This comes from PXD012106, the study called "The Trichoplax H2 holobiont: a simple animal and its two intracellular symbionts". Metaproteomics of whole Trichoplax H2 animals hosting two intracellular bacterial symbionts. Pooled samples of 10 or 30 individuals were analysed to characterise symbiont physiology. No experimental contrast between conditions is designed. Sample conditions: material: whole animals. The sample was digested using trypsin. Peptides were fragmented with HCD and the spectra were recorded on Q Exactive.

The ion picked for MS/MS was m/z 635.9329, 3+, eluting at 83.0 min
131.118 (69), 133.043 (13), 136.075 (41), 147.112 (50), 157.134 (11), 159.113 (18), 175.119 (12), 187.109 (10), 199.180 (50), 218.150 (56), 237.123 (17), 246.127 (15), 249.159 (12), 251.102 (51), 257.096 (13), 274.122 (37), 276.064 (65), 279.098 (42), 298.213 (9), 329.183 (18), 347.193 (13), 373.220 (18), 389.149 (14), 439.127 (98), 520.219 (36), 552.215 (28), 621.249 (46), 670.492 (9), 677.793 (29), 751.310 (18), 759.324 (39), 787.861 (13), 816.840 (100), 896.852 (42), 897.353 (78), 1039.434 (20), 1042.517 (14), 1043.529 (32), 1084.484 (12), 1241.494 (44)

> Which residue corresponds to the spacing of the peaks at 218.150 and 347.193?
The gap equals 129.043 and corresponds to glutamate (E), which has a residue mass of 129.043.

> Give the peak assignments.
- imm(C(cam)), 133.04
- imm(Y), 136.08
- y1, 147.11
- y2, 218.15
- a2, 246.13
- internal-DY-CO, 251.10
- b2, 274.12
- internal-C[+57.0215]D, 276.06
- internal-DY, 279.10
- y3-H2O, 329.18
- y3, 347.19
- b3, 389.15
- internal-C[+57.0215]DY, 439.13
- y9 2+, 520.22
- b4, 552.22
- y11 2+, 621.25
- y12 2+, 677.79
- y7, 751.31
- y13 2+, 759.32
- y14 2+, 816.84
- y15 2+, 896.85
- y15 2+ M+1, 897.35
- y9, 1039.43
- y11, 1241.49

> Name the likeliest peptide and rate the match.
IC[+57.0215]DYISDC[+57.0215]KDSSDEAK (near certain, 99%)

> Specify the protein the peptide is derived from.
MAM and LDL-receptor class A domain-containing protein 1 (TRIADDRAFT_59472, B3S5T8, Trichoplax adhaerens), residues 2447 to 2462.

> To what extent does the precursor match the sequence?
Error in ppm: 0.0 (calculated m/z 635.9329).

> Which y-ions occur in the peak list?
y1, y2, y3, y7, y9, y11, y12, y13, y14 and y15.